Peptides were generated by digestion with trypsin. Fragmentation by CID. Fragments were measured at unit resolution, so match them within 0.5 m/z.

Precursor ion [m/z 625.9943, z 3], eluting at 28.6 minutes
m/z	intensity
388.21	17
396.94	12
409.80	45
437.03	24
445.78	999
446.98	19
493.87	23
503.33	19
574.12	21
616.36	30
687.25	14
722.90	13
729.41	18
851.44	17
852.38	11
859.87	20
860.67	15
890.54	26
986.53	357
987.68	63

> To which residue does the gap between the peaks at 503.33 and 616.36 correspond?
The difference is 113.03, which corresponds to leucine or isoleucine (L/I), residue mass 113.08.

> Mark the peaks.
503.33 is y4, 616.36 is y5 +L, 986.53 is y8 +PC(+57.02)I, 493.87 is y8^2, 890.54 is b5, 574.12 is b7^2 +PC(+57.02)

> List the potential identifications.
  (+229.16)-RFNQDPC(+57.02)ILAQER (secure)

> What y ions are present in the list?
y4, y5 and y8.

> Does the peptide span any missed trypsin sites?
The number of missed sites is 1: after R1.